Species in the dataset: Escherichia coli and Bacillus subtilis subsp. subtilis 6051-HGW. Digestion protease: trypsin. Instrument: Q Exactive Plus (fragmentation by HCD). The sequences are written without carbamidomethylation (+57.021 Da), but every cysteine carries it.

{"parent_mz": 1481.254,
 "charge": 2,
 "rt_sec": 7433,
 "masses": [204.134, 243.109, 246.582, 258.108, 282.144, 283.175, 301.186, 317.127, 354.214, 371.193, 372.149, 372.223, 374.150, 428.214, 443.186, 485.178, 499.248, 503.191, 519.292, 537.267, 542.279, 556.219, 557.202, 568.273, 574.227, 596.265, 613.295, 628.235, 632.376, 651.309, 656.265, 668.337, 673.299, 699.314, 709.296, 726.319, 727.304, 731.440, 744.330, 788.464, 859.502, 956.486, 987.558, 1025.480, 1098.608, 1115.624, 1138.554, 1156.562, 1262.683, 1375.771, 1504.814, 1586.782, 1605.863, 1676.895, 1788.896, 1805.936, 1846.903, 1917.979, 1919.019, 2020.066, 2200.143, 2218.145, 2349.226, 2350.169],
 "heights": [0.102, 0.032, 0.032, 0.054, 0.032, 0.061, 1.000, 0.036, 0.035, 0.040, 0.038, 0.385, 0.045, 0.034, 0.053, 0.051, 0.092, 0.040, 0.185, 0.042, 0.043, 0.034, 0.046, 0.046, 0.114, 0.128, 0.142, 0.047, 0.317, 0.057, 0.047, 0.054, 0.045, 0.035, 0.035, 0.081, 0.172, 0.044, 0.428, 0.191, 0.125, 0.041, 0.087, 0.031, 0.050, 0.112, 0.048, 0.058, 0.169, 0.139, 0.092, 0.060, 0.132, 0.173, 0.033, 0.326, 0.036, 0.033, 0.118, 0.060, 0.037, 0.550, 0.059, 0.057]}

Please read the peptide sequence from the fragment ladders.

Precursor record: m/z 1481.254 | charge 2+ | neutral mass 2960.493 Da.

y ladder, read from the C-terminal end, beginning with water plus a proton (19.018):
y2 204.134: +185.116 = a gap that may be G + K (this step gives no order)
y3 301.186: +97.052 = P
y4 372.223: +71.037 = A
y5 519.292: +147.069 = F
y6 632.376: +113.084 = L/I
y7 731.440: +99.064 = V
y8 788.464: +57.024 = G
y9 859.502: +71.038 = A
y10 987.558: +128.056 = Q
y11 1115.624: +128.066 = Q
y12 1262.683: +147.059 = F
y13 1375.771: +113.088 = L/I
y14 1504.814: +129.043 = E
y15 1605.863: +101.049 = T
y16 1676.895: +71.032 = A
y17 1805.936: +129.041 = E
y18 1919.019: +113.083 = L/I
y19 2020.066: +101.047 = T
y(n) 2349.226: +329.160 = an unresolved gap
Mass difference, last y ion to MH+: 612.27 = an unresolved gap

The b-ion series, read from the N-terminus, with a start of 1.007 (one proton):
b(n) 371.193: +370.186 = an unresolved gap
b(n) 428.214: +57.021 = G
b(n) 499.248: +71.034 = A
b(n) 613.295: +114.047 = N
b(n) 744.330: +131.035 = M
b(n) 1156.562: +412.232 = an unresolved gap
b(n) 1846.903: +690.341 = an unresolved gap

b 744.330 plus y 2020.066 differs from the neutral mass plus two protons by 198.11 = a gap that may be P + T (this step gives no order)

Putting the steps together: (370.186 Da)GANM(198.11 Da)TLEATELFQQAGVLFAP(185.116 Da). This is not a full sequence. L stands for leucine or isoleucine, which have the same mass.

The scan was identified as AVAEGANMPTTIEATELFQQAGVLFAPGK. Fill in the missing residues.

Gap 370.186 -> AVAE (370.185)
Gap 198.11 -> PT (198.100)
Gap 185.116 -> GK (185.116)
Total: 2960.495 Da calculated, 2960.493 Da from the precursor.

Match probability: 99%
Fragment ions: y3 = 301.19; y21 = 2218.15; b8 = 744.33; y4 = 372.22; y17 = 1805.94; y6 = 632.38; y8 = 788.46; y5 = 519.29; y16 = 1676.90; b8-NH3 = 727.30; y12 = 1262.68; b7 = 613.30; y13 = 1375.77; y15 = 1605.86; b7-NH3 = 596.27; y9 = 859.50; y18 = 1919.02; y11 = 1115.62; y2 = 204.13; y14 = 1504.81; b6 = 499.25; y10 = 987.56; b8-H2O = 726.32; y3-H2O = 283.18; y19 = 2020.07; y22 = 2349.23; b12 = 1156.56; internal AEG = 258.11; b12-H2O = 1138.55; internal GANM = 374.15; y7 = 731.44; internal PTTIE = 542.28; b4 = 371.19; internal EGAN = 372.15; y21-H2O = 2200.14; internal ANM = 317.13; b18 = 1846.90; y4-H2O = 354.21; b5 = 428.21; y17-NH3 = 1788.90; internal GAN = 243.11; b11-H2O = 1025.48